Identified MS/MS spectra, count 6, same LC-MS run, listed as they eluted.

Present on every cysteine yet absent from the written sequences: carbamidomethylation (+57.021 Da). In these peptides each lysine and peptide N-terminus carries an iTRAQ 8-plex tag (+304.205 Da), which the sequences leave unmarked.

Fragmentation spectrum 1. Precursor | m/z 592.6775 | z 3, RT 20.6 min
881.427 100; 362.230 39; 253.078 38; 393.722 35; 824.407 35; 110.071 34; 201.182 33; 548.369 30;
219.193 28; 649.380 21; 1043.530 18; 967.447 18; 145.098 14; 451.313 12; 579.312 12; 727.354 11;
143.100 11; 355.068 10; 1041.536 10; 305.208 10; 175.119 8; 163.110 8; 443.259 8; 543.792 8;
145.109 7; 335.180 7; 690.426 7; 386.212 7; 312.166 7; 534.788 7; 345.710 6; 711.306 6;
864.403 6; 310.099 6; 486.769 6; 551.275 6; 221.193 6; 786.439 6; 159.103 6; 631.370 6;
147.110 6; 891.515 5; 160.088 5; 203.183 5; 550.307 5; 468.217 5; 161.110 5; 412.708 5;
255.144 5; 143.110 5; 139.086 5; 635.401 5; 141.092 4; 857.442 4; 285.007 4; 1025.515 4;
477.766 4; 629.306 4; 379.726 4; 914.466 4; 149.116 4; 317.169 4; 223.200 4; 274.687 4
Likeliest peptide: GTSVHVSNAAPK
Reliability: confident, 99%
Not ruled out: nothing close
PTMs: only the fixed ones
Monoisotopic mass: 1775.0151 Da
Order not fixed by the main ion series: T2-S3
Identified fragments: {"362.23": "b1", "393.72": "b5 2+", "110.07": "immonium H", "548.37": "y2", "649.38": "b4", "451.31": "y1", "579.31": "b9 2+", "305.21": "cleaved tag", "443.26": "b6 2+", "543.79": "b8 2+", "534.79": "b8-H2O 2+", "486.77": "b7 2+", "786.44": "b5", "631.37": "b4-H2O", "891.52": "y6", "550.31": "b3", "477.77": "b7-H2O 2+", "274.69": "y2 2+"}

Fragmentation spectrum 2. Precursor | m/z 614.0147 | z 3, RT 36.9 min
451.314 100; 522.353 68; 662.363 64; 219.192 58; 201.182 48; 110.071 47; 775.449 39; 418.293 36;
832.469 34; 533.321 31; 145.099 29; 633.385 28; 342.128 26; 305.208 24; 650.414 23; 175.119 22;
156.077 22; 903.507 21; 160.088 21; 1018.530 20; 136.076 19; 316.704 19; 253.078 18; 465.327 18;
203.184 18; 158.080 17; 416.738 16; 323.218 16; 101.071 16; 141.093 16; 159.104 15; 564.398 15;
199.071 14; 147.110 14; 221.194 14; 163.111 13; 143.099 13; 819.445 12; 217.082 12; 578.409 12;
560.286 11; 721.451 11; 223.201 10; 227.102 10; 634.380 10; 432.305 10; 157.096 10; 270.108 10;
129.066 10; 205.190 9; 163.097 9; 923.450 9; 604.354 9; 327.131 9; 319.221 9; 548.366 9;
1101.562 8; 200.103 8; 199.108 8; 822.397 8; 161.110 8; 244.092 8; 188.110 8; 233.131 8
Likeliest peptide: LDEIGADTAQAK
Reliability: confident, 99%
Not ruled out: nothing close
PTMs: only the fixed ones
Monoisotopic mass: 1839.0199 Da
Order not fixed by the main ion series: none
Identified fragments: {"451.31": "y1", "522.35": "y2", "662.36": "b3", "775.45": "b4", "418.29": "b1", "832.47": "b5", "533.32": "b2", "633.39": "y3-NH3", "650.41": "y3", "903.51": "b6", "1018.53": "b7", "101.07": "immonium Q", "721.45": "y4", "634.38": "a3", "1101.56": "b8-H2O", "244.09": "internal GAD"}

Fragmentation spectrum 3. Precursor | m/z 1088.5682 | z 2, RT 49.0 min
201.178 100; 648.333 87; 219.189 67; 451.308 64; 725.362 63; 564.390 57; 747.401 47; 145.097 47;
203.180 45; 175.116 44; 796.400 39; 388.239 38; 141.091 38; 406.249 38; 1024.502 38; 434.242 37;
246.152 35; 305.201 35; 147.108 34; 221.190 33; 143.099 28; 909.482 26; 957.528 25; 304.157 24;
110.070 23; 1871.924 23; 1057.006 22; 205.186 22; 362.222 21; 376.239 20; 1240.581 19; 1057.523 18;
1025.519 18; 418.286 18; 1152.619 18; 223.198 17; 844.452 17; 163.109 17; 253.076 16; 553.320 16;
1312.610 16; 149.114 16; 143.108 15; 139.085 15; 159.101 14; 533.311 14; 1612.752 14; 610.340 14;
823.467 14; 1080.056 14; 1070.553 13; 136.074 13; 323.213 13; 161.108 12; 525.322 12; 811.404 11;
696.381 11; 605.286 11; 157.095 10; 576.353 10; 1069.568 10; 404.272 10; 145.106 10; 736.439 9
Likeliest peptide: TFGDAIDSELSGDLK
Reliability: probable, 90%
Not ruled out: nothing close
PTMs: only the fixed ones
Monoisotopic mass: 2175.1521 Da
Order not fixed by the main ion series: S8-E9, G12-D13
Identified fragments: {"451.31": "y1", "725.36": "b4", "564.39": "y2", "796.40": "b5", "406.25": "b1", "1024.50": "b7", "909.48": "b6", "1240.58": "b9", "1152.62": "y8", "553.32": "b2", "1612.75": "b13", "610.34": "b3", "823.47": "y5", "1080.06": "precursor-NH3 2+", "525.32": "a2", "736.44": "y4"}

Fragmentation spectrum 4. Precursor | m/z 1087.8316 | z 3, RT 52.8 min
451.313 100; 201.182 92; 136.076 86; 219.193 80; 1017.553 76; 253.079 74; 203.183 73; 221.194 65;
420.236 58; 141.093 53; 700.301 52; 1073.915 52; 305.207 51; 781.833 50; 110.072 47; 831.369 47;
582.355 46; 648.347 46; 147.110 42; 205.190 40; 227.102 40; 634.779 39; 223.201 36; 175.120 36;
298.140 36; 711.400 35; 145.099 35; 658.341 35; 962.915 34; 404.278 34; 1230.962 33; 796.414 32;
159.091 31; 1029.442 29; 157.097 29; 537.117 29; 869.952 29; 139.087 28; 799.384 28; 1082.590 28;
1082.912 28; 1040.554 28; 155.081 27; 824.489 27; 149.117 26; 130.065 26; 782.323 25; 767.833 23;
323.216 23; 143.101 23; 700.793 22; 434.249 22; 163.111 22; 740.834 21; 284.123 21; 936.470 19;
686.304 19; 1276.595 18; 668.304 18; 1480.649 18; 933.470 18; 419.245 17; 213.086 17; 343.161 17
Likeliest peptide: ESHPHDM[Oxidation]NMYVFIEDVTM[Oxidation]TSGIESR
Reliability: probable, 85%
Not ruled out: nothing close
PTMs: oxidation on M7 and oxidation on M18
Monoisotopic mass: 3260.4731 Da
Order not fixed by the main ion series: S2-H3, P4-N8, F12-S24
Identified fragments: {"136.08": "immonium Y", "700.30": "b9 2+", "781.83": "b10 2+", "110.07": "immonium H", "831.37": "b11 2+", "634.78": "b8 2+", "175.12": "y1", "658.34": "b3", "434.25": "b1", "1276.60": "y12-CH4SO"}

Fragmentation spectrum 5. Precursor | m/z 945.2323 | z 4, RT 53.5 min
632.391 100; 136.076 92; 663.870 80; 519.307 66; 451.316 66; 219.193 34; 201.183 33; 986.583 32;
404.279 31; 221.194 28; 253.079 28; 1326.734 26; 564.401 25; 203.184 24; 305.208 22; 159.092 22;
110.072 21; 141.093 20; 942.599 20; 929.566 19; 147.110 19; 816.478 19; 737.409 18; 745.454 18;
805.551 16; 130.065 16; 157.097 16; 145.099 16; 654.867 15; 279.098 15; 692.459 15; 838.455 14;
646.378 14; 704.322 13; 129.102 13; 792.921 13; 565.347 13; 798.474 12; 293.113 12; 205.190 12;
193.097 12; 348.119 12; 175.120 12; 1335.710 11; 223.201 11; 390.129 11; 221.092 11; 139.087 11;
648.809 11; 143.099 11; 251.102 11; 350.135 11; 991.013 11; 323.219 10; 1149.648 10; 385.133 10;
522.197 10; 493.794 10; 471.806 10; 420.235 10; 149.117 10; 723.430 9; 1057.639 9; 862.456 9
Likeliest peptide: VDIPSIGYEGVEYDVDYSFPGDNHLQIK
Reliability: probable, 90%
Not ruled out: nothing close
PTMs: only the fixed ones
Monoisotopic mass: 3776.9035 Da
Order not fixed by the main ion series: P4-S5, E9-G10, V11-N23
Identified fragments: {"632.39": "b3", "136.08": "immonium Y", "519.31": "b2", "451.32": "y1", "986.58": "b7", "404.28": "b1", "564.40": "y2", "110.07": "immonium H", "942.60": "y5", "929.57": "b6", "816.48": "b5", "805.55": "y4", "157.10": "internal GV", "654.87": "y9-NH3 2+", "279.10": "internal YD", "692.46": "y3", "129.10": "internal GV-CO", "798.47": "b5-H2O", "293.11": "internal YE", "193.10": "internal GY-CO", "1335.71": "b10", "221.09": "internal GY", "251.10": "internal YS", "350.14": "internal GYE", "1149.65": "b8", "471.81": "y5 2+"}

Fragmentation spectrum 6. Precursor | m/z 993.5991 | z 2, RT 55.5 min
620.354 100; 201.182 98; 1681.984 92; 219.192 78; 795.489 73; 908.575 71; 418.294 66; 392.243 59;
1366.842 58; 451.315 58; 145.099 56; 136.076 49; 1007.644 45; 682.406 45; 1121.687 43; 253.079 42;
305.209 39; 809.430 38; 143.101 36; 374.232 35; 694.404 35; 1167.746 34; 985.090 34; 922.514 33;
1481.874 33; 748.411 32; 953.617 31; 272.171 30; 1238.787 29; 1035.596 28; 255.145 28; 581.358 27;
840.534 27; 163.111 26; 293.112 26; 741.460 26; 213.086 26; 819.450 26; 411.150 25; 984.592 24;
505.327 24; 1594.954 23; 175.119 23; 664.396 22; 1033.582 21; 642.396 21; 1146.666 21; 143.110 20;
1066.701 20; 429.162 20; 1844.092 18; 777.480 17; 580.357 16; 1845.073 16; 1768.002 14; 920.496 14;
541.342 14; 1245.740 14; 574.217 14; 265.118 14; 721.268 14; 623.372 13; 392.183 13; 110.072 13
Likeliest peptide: SLDQATLLVVTGVIPR
Reliability: confident, 99%
Not ruled out: nothing close
PTMs: only the fixed ones
Monoisotopic mass: 1985.1828 Da
Order not fixed by the main ion series: G12-I14
Identified fragments: {"620.35": "b3", "392.24": "b1", "1366.84": "y13", "1167.75": "y11", "985.09": "precursor-NH3 2+", "1481.87": "y14", "748.41": "b4", "953.62": "y9", "272.17": "y2", "1238.79": "y12", "255.15": "y2-NH3", "840.53": "y8", "741.46": "y7", "819.45": "b5", "984.59": "precursor-H2O 2+", "505.33": "b2", "1594.95": "y15", "175.12": "y1", "1033.58": "b7", "642.40": "y6", "1146.67": "b8", "1066.70": "y10", "920.50": "b6", "541.34": "y5", "1245.74": "b9"}

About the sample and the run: organism=Penaeus vannamei. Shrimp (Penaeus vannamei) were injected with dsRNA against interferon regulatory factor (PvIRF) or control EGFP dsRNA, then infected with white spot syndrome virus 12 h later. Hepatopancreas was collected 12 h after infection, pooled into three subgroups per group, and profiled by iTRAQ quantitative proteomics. Recorded for this sample: material: hepatopancreas; treatment: white spot syndrome virus infection; time: 12 h post infection. The digestion used trypsin. The measurements were made on Q Exactive HF.